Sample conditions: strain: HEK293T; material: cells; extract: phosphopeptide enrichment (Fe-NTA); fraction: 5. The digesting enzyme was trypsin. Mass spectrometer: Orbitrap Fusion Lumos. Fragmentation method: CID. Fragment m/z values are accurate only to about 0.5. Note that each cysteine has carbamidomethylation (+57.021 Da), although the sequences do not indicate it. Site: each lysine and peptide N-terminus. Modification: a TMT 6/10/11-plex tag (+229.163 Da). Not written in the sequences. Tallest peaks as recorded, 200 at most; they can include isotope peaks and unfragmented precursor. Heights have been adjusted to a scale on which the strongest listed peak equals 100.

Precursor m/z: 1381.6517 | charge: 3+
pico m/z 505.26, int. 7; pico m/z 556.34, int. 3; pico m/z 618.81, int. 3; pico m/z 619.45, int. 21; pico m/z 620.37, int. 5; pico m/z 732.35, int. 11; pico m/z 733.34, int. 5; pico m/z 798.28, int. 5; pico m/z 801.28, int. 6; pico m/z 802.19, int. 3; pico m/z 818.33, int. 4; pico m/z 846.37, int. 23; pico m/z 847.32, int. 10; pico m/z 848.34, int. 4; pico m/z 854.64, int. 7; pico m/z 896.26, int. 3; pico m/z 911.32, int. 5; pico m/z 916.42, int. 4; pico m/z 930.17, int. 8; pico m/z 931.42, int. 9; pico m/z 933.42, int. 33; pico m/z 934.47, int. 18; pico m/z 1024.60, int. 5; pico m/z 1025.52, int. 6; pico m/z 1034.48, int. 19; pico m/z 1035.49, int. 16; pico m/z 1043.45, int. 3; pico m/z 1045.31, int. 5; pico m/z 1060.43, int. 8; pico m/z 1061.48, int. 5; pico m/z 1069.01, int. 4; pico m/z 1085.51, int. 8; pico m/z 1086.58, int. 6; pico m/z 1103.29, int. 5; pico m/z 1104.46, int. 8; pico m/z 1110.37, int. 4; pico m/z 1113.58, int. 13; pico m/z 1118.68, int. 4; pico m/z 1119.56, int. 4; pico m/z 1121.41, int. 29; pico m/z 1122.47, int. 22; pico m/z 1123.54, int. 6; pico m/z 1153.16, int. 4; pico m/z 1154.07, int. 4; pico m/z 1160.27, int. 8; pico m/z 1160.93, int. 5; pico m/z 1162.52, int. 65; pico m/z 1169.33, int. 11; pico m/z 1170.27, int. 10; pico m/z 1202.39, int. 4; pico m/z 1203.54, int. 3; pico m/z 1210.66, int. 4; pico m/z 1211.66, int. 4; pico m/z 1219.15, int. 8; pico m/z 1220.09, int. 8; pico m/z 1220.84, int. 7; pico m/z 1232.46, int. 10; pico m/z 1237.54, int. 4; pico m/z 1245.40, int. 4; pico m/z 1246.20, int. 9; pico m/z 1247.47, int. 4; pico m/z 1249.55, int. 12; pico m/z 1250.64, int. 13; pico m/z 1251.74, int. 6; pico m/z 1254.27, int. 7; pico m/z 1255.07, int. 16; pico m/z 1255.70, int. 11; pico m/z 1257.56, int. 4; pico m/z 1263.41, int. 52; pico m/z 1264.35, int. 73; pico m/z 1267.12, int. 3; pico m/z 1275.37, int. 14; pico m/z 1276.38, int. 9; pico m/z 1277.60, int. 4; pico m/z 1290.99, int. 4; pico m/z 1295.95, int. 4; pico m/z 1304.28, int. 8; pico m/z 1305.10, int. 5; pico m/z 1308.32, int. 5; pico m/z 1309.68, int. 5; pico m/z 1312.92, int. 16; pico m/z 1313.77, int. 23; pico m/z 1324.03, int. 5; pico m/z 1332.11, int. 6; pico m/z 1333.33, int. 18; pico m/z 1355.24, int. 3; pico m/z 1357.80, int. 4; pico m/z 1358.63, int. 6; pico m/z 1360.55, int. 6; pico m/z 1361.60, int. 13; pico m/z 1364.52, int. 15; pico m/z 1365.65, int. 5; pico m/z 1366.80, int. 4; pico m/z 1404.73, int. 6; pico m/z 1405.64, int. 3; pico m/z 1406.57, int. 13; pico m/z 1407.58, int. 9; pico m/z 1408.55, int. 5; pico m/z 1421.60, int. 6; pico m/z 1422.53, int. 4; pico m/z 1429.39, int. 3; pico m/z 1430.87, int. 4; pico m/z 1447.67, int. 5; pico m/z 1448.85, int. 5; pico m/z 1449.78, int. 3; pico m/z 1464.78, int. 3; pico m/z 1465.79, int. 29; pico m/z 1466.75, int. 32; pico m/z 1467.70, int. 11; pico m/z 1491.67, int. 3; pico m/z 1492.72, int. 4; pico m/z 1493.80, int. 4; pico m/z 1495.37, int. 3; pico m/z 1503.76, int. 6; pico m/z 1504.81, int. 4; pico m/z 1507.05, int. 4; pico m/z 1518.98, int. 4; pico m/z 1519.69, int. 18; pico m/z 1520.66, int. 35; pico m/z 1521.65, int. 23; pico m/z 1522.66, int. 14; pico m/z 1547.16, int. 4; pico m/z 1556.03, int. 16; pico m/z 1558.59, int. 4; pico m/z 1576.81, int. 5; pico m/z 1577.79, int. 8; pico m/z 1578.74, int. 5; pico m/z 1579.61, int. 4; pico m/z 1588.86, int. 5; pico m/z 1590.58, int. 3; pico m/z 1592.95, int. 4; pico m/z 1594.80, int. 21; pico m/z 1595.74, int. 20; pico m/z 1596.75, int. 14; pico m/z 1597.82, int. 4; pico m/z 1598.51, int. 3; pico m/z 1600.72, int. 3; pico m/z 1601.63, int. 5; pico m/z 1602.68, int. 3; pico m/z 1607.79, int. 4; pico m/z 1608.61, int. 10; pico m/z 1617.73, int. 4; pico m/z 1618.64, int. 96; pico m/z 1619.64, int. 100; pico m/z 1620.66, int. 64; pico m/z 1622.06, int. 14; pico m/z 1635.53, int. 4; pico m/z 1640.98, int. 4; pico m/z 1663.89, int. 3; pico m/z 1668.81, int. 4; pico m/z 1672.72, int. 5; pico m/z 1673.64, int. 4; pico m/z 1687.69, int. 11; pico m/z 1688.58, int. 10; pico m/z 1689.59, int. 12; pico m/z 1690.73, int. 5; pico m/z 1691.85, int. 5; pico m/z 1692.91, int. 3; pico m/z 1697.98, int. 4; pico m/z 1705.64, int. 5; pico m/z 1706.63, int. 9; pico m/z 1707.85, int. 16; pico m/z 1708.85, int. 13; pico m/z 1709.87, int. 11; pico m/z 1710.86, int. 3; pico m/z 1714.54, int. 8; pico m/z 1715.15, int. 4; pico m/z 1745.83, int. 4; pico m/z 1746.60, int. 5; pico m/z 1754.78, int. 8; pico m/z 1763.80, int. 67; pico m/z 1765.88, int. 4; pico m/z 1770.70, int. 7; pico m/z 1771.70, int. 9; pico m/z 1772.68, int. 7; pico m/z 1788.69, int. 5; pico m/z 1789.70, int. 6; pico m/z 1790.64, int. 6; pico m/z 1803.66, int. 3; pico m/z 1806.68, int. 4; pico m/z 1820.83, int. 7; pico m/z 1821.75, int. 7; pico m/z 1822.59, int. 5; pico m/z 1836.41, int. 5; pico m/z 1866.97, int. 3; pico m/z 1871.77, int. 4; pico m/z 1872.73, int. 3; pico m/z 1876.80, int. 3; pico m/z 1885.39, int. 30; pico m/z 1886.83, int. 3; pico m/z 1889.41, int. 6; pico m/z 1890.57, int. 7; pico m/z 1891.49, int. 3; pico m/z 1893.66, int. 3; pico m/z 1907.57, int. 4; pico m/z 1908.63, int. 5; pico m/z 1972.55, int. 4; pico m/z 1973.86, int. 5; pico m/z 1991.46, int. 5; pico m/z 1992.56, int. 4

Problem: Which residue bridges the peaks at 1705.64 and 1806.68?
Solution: Taking the difference yields 101.04, in agreement with threonine (T), residue mass 101.05.

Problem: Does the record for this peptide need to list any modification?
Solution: Yes, the following: phosphorylation on S3.

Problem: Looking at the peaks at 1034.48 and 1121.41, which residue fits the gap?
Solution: Observed 86.93, residue mass 87.03, matched to serine (S).

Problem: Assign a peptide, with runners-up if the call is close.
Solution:
1. EGS(+79.97)AFEDDDMLVSTTTSNLLLESEQSTSNLNEK (confidence 0.90)

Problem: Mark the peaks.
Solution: 505.26 [y2] | 556.34 [b4-H3PO4] | 619.45 [y3] | 620.37 [y3 13C] | 732.35 [y4] | 733.34 [y4 13C] | 801.28 [b5] | 802.19 [b5 13C] | 846.37 [y5] | 847.32 [y5 13C] | 933.42 [y6] | 934.47 [y6 13C] | 1034.48 [y7] | 1045.31 [b7] | 1121.41 [y8] | 1122.47 [y8 13C] | 1160.27 [b8 or y19-H2O++] | 1169.33 [y19++] | 1249.55 [y9] | 1263.41 [y21++] | 1275.37 [b9 or b21++] | 1312.92 [y22++] | 1361.60 [y10-NH3] | 1406.57 [b10] | 1407.58 [b10 13C] | 1421.60 [b11-H3PO4] | 1422.53 [b11-H3PO4 13C] | 1465.79 [y11] | 1466.75 [y11 13C] | 1519.69 [b11] | 1520.66 [b12-H3PO4] | 1521.65 [b12-H3PO4 13C] | 1594.80 [y12] | 1595.74 [y12 13C] | 1618.64 [b12] | 1619.64 [b12 13C] | 1687.69 [b13-H2O] | 1688.58 [b13-H2O 13C] | 1705.64 [b13] | 1706.63 [b29++] | 1707.85 [y13] | 1708.85 [y13 13C] | 1806.68 [b14]

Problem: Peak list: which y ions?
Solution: y2, y3, y4, y5, y6, y7, y8, y9, y11, y12, y13, y19, y21 and y22.

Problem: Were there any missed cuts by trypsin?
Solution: No missed cleavages.

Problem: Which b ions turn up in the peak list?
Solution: b5, b7, b10, b11, b12, b13, b14 and b29.